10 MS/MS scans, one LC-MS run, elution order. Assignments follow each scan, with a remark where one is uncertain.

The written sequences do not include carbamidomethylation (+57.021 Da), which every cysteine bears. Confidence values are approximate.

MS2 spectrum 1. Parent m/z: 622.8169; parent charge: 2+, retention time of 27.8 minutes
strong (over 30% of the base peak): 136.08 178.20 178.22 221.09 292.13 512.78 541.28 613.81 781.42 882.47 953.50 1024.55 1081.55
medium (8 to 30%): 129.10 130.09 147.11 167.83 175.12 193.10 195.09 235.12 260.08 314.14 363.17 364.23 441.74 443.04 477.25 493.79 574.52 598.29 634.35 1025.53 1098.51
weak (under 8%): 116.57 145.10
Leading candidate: YGAATFTRTEK (99%)
Mods: none; Calculated monoisotopic mass: 1243.6197 Da; Matched intensity: 76%; Order taken from the database: T7-E10
Fragment matches:
y1: 147.11
y5: 634.35
y6: 781.42
y7: 882.47
y7++: 441.74
y8: 953.50
y8++: 477.25
y9: 1024.55
y9++: 512.78
y10: 1081.55
y10++: 541.28
b2: 221.09
b3: 292.13
b4: 363.17
b10: 1098.51
y1-H2O: 129.10
y1-NH3: 130.09
a2: 193.10
prec-H2O++: 613.81
Imm-Y: 136.08

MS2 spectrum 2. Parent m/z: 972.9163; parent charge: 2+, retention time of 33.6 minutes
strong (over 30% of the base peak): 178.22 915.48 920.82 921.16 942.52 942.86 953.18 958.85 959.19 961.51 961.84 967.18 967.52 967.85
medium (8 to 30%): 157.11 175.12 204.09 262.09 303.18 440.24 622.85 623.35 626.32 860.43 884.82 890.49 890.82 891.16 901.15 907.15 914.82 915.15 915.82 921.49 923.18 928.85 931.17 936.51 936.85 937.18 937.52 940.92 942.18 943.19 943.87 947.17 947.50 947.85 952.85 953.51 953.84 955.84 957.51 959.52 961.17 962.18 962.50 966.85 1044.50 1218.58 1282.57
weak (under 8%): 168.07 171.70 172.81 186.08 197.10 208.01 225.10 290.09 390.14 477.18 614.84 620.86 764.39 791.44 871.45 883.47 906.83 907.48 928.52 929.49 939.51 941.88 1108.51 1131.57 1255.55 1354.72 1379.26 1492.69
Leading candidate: TCQSWSSM(ox)TPHWHQR (90%)
Mods: oxidation on M8; Calculated monoisotopic mass: 1943.8155 Da; Matched intensity: 10%; Order taken from the database: T1-C2, M8-T9, P10-H11
Fragment matches:
y1: 175.12
y2: 303.18
y3: 440.24
y4: 626.32
y6: 860.43
y8: 1108.51
y10: 1282.57
b2: 262.09
b3: 390.14
b4: 477.18
y1-H2O: 157.11
y10-CH4SO: 1218.58
prec-CH4SO++: 940.92

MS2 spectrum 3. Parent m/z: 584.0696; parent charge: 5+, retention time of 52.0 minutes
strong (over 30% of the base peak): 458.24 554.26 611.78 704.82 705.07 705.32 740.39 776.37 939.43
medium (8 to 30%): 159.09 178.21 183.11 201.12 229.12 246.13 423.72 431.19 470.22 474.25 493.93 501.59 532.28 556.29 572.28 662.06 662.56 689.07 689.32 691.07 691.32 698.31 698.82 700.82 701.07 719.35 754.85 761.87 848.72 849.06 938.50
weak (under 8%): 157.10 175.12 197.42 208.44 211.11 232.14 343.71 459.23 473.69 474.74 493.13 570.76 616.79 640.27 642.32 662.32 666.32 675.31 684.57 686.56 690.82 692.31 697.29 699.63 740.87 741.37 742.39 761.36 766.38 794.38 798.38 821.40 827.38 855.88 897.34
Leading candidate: VGDTYERPKDSM(ox)IWDCTCIGAGRGR (99%)
Mods: oxidation on M12; Calculated monoisotopic mass: 2915.3113 Da; Matched intensity: 31%; Order taken from the database: V1-G2, D3-T4, E6-M12, I19-R23
Fragment matches:
y1: 175.12
y2: 232.14
y7++: 343.71
y8++: 423.72
y9++: 474.25
y10++: 554.26
y11++: 611.78
y12++: 704.82
y13++: 761.36
y20+++: 794.38
y21+++: 848.72
b2: 157.10
b12++: 698.31
b13++: 754.85
y6-NH3: 556.29
b10-H2O++: 572.28
b12-H2O++: 689.32
Imm-W: 159.09
y13++ M+1: 761.87

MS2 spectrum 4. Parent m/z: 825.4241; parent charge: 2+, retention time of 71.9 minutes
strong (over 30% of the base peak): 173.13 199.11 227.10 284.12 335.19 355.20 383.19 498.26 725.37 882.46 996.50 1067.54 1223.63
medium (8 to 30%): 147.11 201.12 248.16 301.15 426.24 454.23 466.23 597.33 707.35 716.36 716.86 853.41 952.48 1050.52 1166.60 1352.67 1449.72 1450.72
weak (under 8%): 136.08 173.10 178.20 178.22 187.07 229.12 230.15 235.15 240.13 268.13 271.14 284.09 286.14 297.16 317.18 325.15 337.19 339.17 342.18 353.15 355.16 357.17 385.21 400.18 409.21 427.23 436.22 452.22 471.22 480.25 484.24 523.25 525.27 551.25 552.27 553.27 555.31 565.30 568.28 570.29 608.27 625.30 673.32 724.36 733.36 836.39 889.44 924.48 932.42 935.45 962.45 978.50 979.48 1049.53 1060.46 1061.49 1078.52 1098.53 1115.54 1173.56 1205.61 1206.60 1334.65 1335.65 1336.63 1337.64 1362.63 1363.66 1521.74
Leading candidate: SLPEGVANGVEVYSTK (99%)
Mods: none; Calculated monoisotopic mass: 1648.8308 Da; Matched intensity: 79%; Order taken from the database: S1-L2, G9-V10
Fragment matches:
y1: 147.11
y2: 248.16
y3: 335.19
y4: 498.26
y5: 597.33
y8: 882.46
y9: 996.50
y10: 1067.54
y11: 1166.60
y12: 1223.63
y13: 1352.67
y14: 1449.72
y14++: 725.37
b2: 201.12
b5: 484.24
b10: 924.48
y2-H2O: 230.15
y3-H2O: 317.18
y4-H2O: 480.25
y9-H2O: 978.50
y9-NH3: 979.48
y10-H2O: 1049.53
y10-NH3: 1050.52
y10-H2O++: 525.27
y12-H2O: 1205.61
y12-NH3: 1206.60
y13-H2O: 1334.65
y13-NH3: 1335.65
y14-H2O++: 716.36
y14-NH3++: 716.86
b4-H2O: 409.21
b5-H2O: 466.23
b6-H2O: 565.30
a2: 173.13
internal-EG: 187.07
internal-PE-CO: 199.11
internal-PE: 227.10
internal-VE: 229.12
internal-EGV-H2O: 268.13
internal-NGV: 271.14
internal-PEG: 284.12
internal-EGV: 286.14
internal-GVAN: 342.18
internal-PEGV: 383.19
internal-GVEV: 385.21
internal-NGVE: 400.18
internal-PEGVA: 454.23
internal-PEGVAN: 568.28
Imm-Y: 136.08
y14 M+1: 1450.72

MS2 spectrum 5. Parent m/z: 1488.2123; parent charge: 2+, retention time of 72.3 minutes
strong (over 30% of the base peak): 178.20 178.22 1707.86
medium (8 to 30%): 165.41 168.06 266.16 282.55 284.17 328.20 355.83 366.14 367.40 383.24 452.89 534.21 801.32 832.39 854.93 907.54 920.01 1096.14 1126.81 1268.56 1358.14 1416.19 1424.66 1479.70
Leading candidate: FLCTGGVSPYADPNTCRGDSGGPLIVHK (60%) / another sequence or form (40%)
Fragment matches:
y2: 284.17
y3: 383.24
y9: 907.54
y16: 1707.86
y26++: 1358.14
b12: 1268.56
y2-H2O: 266.16
prec-NH3++: 1479.70

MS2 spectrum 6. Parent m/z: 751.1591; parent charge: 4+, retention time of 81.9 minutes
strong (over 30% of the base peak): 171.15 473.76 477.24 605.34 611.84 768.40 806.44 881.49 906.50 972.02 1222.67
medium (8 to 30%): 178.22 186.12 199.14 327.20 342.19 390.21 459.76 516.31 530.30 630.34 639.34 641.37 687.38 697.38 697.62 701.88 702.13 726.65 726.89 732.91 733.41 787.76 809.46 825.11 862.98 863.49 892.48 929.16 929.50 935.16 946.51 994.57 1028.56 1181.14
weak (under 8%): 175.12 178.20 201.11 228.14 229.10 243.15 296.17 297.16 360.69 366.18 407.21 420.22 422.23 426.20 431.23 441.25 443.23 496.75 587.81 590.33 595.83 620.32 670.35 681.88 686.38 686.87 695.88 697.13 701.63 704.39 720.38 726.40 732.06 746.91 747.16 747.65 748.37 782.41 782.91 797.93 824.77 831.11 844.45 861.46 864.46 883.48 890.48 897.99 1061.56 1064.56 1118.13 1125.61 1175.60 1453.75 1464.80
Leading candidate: VVQGKEPAHLMSLFGGKPMIIYKGGTSR (99%)
Mods: none; Calculated monoisotopic mass: 3000.6041 Da; Matched intensity: 79%; Order taken from the database: G4-E6, P7-A8, G16-K17, G25-S27
Fragment matches:
y1: 175.12
y4: 420.22
y5: 477.24
y6: 605.34
y7: 768.40
y8: 881.49
y8++: 441.25
y9: 994.57
y10: 1125.61
y11: 1222.67
y11++: 611.84
y13++: 704.39
y14: 1464.80
y14++: 732.91
y15++: 806.44
y16++: 862.98
y17++: 906.50
y18++: 972.02
y19++: 1028.56
y22++: 1181.14
y22+++: 787.76
y25+++: 892.48
y26+++: 935.16
y26++++: 701.63
y27++++: 726.40
b2: 199.14
b3: 327.20
b6: 641.37
b8: 809.46
b9: 946.51
b9++: 473.76
b10++: 530.30
b11++: 595.83
b12++: 639.34
b13++: 695.88
b15++: 797.93
b17++: 890.48
y8-H2O: 863.49
y8-NH3: 864.46
y17-NH3++: 897.99
b9-NH3: 929.50
b12-H2O++: 630.34
b13-H2O++: 686.87
a2: 171.15
prec-NH3++++: 746.91
internal-GK: 186.12
internal-PM-CO: 201.11
internal-VQ: 228.14
internal-PM: 229.10
internal-GGK: 243.15
internal-PMI: 342.19
internal-FGGK: 390.21
internal-QGKE: 443.23
b13-H2O++ M+1: 687.38
y26++++ M+1: 701.88
y26++++ M+2: 702.13
y27++++ M+1: 726.65
y27++++ M+2: 726.89
y14++ M+1: 733.41
prec-NH3++++ M+1: 747.16

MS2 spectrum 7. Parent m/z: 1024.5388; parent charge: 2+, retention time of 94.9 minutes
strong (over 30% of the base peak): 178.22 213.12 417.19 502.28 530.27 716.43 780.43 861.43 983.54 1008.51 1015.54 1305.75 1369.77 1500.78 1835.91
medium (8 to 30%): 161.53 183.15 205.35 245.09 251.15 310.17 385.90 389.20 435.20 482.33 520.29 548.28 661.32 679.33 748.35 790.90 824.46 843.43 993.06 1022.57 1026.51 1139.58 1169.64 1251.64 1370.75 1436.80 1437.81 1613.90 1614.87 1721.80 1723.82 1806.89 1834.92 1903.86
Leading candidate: EPAHLMSLFGGKPM(ox)IIYK (90%)
Mods: oxidation on M14; Calculated monoisotopic mass: 2047.0635 Da; Matched intensity: 50%; Order taken from the database: E1-H4, S7-L8, G10-K12, P13-I16, Y17-K18
Fragment matches:
y2: 310.17
y6: 780.43
y9: 1022.57
y10: 1169.64
y12: 1369.77
y13: 1500.78
y14: 1613.90
b4: 435.20
b5: 548.28
b6: 679.33
b9: 1026.51
y12-CH4SO: 1305.75
y13-CH4SO: 1436.80
b4-H2O: 417.19
b5-H2O: 530.27
b6-H2O: 661.32
b7-H2O: 748.35
b8-H2O: 861.43
b9-H2O: 1008.51
b12-NH3: 1251.64
a5: 520.29
prec-H2O++: 1015.54
internal-HL: 251.15
y13-CH4SO M+1: 1437.81

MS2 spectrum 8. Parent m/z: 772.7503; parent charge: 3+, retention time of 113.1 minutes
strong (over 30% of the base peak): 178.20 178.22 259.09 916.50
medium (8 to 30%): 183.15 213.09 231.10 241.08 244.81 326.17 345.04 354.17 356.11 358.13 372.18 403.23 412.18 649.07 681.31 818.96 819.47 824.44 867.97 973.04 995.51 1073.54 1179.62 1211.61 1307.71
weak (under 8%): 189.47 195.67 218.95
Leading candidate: EELLPAQDIKALFVSEEEKK (90%)
Mods: none; Calculated monoisotopic mass: 2315.2260 Da; Matched intensity: 44%; Order taken from the database: A6-I9, A11-L12, F13-K20
Fragment matches:
y8: 995.51
y10: 1179.62
y11: 1307.71
y15++: 867.97
y16++: 916.50
y17++: 973.04
b2: 259.09
b3: 372.18
b2-H2O: 241.08
b3-H2O: 354.17
b15-H2O++: 818.96
a2: 231.10
internal-PAQD: 412.18

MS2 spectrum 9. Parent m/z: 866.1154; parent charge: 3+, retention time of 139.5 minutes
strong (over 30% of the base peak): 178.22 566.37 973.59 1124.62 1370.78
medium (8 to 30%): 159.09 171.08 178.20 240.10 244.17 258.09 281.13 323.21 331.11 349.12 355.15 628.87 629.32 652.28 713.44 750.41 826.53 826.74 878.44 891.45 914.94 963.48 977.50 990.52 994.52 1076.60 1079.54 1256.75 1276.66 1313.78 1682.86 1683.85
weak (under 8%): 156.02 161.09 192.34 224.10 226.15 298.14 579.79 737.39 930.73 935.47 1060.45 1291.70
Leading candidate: STCPPCPAELLGGPSVFLFPPKPK (90%)
Mods: only the fixed ones; Calculated monoisotopic mass: 2595.3229 Da; Matched intensity: 58%; Order taken from the database: S1-C3, P4-L11, P14-V16, P20-K22, P23-K24
Fragment matches:
y2: 244.17
y5: 566.37
y6: 713.44
y7: 826.53
y8: 973.59
y11: 1256.75
y11++: 628.87
y12: 1313.78
y13: 1370.78
y21++: 1124.62
b3: 349.12
y2-H2O: 226.15
b2-H2O: 171.08
b3-H2O: 331.11
a2: 161.09
internal-PAE: 298.14
internal-PPK: 323.21
internal-CPP: 355.15
internal-PPCPAE: 652.28

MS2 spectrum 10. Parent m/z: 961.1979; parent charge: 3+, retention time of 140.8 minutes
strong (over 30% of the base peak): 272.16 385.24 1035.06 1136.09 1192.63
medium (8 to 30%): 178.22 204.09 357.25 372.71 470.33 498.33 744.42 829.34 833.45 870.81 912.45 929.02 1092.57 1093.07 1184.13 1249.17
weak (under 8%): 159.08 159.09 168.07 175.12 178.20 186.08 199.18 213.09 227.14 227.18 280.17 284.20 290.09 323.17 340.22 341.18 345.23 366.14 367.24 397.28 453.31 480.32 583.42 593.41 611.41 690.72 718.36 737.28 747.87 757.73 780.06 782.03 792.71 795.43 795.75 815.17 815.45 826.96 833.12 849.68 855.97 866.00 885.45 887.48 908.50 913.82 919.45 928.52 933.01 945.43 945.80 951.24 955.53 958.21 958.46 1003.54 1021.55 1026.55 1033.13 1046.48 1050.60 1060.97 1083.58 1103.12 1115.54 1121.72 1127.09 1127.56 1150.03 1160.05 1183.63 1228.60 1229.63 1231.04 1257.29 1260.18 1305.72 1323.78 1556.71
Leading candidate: TGLLLLSDPDKVTIGLLSWDGRGEGLR (90%)
Mods: none; Calculated monoisotopic mass: 2880.5709 Da; Matched intensity: 62%; Order taken from the database: T1-G2, P9-D10, K11-D20, G21-E24, G25-L26
Fragment matches:
y1: 175.12
y3: 345.23
y7: 744.42
y7++: 372.71
y17++: 929.02
y19++: 1035.06
y20++: 1092.57
y21++: 1136.09
y22++: 1192.63
y23++: 1249.17
y24++: 1305.72
y24+++: 870.81
b2: 159.08
b3: 272.16
b4: 385.24
b5: 498.33
b6: 611.41
y11-NH3: 1228.60
y16-H2O++: 855.97
y19-NH3++: 1026.55
y21-H2O++: 1127.09
y22-H2O++: 1183.63
y22-NH3++: 1184.13
b4-H2O: 367.24
b5-H2O: 480.32
b24-H2O++: 1260.18
a4: 357.25
a5: 470.33
a6: 583.42
prec-NH3+++: 955.53
internal-LL-CO: 199.18
internal-DP: 213.09
internal-LL: 227.18
internal-GLL: 284.20
internal-PDK: 341.18
Imm-W: 159.09
y20++ M+1: 1093.07

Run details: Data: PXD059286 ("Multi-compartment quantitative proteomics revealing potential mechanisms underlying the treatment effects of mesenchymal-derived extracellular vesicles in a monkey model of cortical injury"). The sample was sourced from Macaca mulatta. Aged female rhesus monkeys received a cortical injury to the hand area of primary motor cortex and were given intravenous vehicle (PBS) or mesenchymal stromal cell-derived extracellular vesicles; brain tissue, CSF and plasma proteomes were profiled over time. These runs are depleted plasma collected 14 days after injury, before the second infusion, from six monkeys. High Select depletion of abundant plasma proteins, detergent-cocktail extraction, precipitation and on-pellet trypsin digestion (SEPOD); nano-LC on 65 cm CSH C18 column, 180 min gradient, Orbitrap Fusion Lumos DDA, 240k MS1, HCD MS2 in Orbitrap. The sample: material: depleted plasma; health: cortical injury of primary motor cortex; time: 14 days after injury (before second infusion). For digestion, trypsin was used. Note that the data were acquired on Orbitrap Fusion Lumos with HCD fragmentation.